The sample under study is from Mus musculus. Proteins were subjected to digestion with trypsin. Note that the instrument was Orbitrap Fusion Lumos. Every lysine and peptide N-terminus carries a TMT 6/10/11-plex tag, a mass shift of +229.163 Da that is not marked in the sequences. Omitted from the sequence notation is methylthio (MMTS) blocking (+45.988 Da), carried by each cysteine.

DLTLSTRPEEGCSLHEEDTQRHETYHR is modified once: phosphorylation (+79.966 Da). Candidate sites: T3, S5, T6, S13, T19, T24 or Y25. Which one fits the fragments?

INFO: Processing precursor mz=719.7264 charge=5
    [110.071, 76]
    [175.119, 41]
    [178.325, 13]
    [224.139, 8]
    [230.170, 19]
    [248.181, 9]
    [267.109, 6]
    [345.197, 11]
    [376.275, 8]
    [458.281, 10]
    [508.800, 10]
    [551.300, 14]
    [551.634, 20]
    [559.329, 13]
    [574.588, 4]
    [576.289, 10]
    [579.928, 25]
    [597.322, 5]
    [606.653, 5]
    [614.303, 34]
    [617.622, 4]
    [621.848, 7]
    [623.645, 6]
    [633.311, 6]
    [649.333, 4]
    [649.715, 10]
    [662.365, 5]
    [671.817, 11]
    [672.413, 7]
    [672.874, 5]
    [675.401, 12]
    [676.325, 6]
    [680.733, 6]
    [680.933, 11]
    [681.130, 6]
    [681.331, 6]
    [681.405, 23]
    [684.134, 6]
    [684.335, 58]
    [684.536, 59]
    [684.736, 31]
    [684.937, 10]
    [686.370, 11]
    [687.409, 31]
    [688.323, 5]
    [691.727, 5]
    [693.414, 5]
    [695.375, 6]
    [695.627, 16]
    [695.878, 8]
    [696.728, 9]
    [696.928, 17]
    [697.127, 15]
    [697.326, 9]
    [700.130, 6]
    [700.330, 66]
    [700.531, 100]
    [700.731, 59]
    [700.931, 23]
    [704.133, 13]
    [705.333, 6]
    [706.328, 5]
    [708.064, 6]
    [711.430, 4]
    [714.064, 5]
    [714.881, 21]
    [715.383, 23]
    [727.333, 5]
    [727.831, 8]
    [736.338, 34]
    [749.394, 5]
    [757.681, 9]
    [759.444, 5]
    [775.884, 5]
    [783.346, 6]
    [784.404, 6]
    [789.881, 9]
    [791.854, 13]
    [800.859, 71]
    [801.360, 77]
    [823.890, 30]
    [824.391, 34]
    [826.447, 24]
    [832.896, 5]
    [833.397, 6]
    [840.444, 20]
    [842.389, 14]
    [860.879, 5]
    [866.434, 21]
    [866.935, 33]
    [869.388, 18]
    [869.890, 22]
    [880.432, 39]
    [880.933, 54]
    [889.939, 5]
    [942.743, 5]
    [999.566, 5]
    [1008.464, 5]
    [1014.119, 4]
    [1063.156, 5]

For y9^2 at 614.303, y11^2 at 736.338 and y12^2 at 800.859, S13 gives a match and placement on T19 gives none. For b7^2 at 508.800, b10^2 at 686.370 and b11^2 at 714.881, S13 gives a match and placement on T6 gives none. What is seen for b7^2 at 508.800, b10^2 at 686.370 and b11^2 at 714.881 fits S13 and does not fit S5. The modified residue is S13: DLTLSTRPEEGCS[Phospho]LHEEDTQRHETYHR.

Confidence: 98%
Matched peaks: y1 at 175.119, y4 at 576.289, y5 at 705.333, y6 at 842.389, y9^2 at 614.303, y10^2 at 671.817, y11^2 at 736.338, y12^2 at 800.859, y13^2 at 869.388, y13^3 at 579.928, y14^3 at 617.622, b1 at 345.197, b2 at 458.281, b3 at 559.329, b4 at 672.413, b5 at 759.444, b7^2 at 508.800, b9^2 at 621.848, b10^2 at 686.370, b11^2 at 714.881, y11-H2O^2 at 727.333, y12-H2O^2 at 791.854, y13-NH3^2 at 860.879, b7-NH3 at 999.566, b13-H3PO4^2 at 823.890, b14-H3PO4^2 at 880.432, precursor-H3PO4^5 at 700.130, immonium H at 110.071, cleaved tag at 230.170, b11^2+i at 715.383, y11-H2O^2+i at 727.831, y12^2+i at 801.360, b13-H3PO4^2+i at 824.391, y13^2+i at 869.890, b14-H3PO4^2+i at 880.933